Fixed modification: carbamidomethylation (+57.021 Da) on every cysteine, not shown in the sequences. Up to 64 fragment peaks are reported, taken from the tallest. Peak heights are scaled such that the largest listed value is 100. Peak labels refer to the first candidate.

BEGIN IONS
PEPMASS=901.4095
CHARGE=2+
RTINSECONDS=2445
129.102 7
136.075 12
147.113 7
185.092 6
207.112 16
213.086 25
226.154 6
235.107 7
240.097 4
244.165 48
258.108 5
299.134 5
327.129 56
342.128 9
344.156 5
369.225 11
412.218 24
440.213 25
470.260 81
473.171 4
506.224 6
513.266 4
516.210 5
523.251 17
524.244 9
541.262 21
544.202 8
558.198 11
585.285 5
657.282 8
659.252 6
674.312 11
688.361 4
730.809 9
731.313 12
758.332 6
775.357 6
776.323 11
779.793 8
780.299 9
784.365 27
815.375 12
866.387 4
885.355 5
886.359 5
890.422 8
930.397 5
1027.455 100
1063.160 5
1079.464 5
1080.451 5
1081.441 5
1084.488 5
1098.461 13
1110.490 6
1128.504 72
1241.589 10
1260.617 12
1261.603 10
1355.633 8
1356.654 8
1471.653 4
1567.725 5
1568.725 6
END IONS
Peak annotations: 147.113 = y1; 244.165 = y2; 470.260 = y4; 585.285 = y5; 815.375 = y7; 930.397 = y8; 1027.455 = y9; 1128.504 = y10; 1241.589 = y11; 1355.633 = y12; 1567.725 = y14; 784.365 = y14^2; 235.107 = b2; 674.312 = b6; 775.357 = b7; 129.102 = y1-H2O; 226.154 = y2-H2O; 1110.490 = y10-H2O; 544.202 = b5-NH3; 657.282 = b6-NH3; 758.332 = b7-NH3; 207.112 = a2; 185.092 = int PD-CO; 213.086 = int PD; 327.129 = int PDN; 342.128 = int EDP; 440.213 = int PDNI; 541.262 = int PDNIT; 136.075 = immonium Y; 1568.725 = y14 isotope
Sequence: AYPDNITPDTEDPEPK (secure, 99%)
Modified residues: none
Mass error: -0.5 ppm
Protein: Dynactin subunit 6 (DCTN6, O00399)
Organism: Homo sapiens
Observed mass: 1800.804 Da

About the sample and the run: Sample origin: Homo sapiens. The sample: strain: K562; treatment: none (nuclear proteome); extract: nuclear extract, FASP digest; method: label-free, SAX fractionation; fraction: SAX pH 3. The data were collected using HCD fragmentation.